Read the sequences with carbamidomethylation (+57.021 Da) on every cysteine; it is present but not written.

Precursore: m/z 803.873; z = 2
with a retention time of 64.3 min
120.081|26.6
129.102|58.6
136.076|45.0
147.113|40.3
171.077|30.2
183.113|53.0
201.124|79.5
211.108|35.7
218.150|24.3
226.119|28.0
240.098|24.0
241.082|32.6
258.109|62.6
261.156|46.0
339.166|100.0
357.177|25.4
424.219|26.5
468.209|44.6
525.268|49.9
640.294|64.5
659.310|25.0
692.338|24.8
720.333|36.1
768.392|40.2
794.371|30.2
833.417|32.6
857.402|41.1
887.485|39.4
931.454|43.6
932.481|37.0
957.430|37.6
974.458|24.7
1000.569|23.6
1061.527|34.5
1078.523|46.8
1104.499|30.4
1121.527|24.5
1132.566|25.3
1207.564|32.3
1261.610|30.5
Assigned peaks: imm F at 120.081; y1-H2O at 129.102; imm Y at 136.076; y1 at 147.113; a2 at 201.124; b2-H2O at 211.108; QE-H2O internal at 240.098; QE internal at 258.109; y2 at 261.156; b3-H2O at 339.166; b3 at 357.177; y3 at 424.219; b4-H2O at 468.209; y4 at 525.268; y5 at 640.294; y6-NH3 at 794.371; y7-NH3 at 957.430; y7 at 974.458; y8-NH3 at 1104.499; y8 at 1121.527
Candidate: EVQEFYK[Carbamyl]DTYNK (possible)
Measured neutral mass: 1605.731 Da

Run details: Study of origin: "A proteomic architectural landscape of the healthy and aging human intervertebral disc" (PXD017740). Sample source (organism): Homo sapiens. The proteins had been digested by trypsin. The peptide ions were fragmented by HCD; the mass spectrometer was Orbitrap Fusion Lumos.